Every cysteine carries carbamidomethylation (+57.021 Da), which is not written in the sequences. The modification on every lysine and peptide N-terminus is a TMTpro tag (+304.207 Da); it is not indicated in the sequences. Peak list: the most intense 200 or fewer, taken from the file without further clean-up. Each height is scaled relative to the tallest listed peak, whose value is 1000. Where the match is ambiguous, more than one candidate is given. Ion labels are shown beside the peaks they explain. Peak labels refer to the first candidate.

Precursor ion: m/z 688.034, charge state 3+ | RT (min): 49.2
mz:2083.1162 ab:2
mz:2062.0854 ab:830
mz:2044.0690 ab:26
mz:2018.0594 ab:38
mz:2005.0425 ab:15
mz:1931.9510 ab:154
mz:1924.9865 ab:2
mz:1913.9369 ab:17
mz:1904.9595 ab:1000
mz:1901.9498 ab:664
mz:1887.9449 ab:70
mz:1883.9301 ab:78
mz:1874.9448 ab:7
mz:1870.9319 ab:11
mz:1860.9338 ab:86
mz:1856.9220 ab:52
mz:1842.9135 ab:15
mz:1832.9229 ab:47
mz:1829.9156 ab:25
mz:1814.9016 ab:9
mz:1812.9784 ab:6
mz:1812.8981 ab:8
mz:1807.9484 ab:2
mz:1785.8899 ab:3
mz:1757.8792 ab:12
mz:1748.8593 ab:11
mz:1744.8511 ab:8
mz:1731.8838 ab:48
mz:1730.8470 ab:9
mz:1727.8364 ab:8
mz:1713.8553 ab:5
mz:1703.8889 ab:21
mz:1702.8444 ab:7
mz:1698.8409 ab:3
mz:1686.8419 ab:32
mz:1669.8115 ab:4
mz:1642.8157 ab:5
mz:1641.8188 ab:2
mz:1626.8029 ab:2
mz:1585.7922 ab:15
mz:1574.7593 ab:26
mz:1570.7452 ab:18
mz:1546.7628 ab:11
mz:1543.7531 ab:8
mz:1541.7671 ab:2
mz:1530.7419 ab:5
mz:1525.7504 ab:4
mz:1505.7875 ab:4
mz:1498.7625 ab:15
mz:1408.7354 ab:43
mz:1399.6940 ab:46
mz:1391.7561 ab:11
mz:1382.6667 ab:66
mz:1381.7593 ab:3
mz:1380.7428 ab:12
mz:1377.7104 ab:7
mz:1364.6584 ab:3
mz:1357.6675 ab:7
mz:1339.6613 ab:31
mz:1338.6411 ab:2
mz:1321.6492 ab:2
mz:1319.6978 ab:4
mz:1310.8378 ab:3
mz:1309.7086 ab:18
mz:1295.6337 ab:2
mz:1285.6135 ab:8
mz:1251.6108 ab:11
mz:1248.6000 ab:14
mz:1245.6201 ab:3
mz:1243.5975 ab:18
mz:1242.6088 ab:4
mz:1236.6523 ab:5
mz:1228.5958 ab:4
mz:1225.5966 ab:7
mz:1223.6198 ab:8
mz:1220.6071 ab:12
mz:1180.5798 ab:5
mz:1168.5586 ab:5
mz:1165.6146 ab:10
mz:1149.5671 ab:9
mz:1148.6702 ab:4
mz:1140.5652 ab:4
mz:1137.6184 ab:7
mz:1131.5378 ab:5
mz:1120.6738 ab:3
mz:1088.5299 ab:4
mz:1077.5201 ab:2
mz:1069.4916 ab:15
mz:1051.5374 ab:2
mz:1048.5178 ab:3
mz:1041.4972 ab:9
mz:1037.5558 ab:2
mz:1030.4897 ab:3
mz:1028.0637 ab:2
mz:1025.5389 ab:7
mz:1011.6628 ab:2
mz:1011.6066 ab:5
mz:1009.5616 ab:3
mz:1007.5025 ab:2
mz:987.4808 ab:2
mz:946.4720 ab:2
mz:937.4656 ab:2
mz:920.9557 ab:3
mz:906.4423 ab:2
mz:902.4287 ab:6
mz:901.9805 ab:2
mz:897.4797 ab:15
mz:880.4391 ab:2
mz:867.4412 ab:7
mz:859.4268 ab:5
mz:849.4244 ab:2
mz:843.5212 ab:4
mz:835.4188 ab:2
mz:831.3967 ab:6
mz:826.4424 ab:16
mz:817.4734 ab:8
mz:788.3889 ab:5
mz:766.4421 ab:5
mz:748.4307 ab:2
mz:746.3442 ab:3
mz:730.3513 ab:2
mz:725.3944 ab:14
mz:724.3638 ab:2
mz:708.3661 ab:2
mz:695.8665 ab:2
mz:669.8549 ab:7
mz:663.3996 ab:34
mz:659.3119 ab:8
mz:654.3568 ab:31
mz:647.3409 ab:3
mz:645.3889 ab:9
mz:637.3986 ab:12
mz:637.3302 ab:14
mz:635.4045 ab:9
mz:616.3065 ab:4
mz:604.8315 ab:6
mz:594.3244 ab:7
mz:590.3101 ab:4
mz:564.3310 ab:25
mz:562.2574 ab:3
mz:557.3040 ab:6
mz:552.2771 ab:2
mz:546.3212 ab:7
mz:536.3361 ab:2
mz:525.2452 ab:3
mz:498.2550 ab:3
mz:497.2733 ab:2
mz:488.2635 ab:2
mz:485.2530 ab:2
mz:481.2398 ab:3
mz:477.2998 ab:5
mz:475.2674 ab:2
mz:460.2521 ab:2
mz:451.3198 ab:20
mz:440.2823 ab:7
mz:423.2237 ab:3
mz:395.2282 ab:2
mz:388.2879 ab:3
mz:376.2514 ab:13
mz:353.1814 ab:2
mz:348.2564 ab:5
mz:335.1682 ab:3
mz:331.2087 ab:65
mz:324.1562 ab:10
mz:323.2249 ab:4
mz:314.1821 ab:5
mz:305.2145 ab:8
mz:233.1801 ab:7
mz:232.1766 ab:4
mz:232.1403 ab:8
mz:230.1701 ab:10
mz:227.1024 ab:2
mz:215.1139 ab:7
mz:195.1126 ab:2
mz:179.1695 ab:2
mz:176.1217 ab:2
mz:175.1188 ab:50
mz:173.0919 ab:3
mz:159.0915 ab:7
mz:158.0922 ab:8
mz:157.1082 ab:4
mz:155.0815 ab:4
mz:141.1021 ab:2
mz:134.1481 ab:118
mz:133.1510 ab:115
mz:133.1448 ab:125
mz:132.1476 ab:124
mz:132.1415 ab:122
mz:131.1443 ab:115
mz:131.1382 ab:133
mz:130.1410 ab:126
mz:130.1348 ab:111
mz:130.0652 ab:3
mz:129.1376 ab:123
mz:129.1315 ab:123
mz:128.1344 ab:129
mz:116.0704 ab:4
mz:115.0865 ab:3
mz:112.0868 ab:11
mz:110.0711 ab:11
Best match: unassigned
Observed mass: 2061.080 Da

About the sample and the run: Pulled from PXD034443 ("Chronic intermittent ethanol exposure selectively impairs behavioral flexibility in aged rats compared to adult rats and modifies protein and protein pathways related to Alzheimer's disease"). Organism of origin: Rattus norvegicus. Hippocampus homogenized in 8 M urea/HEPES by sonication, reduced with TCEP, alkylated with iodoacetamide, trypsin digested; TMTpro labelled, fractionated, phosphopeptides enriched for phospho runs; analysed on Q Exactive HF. Conditions of this sample: material: hippocampus; time: aged (70 weeks old at start); tmt mix: ethanol gavage and water gavage rats; fraction: 20. Protein digestion was performed with trypsin. For these measurements the instrument was Q Exactive HF.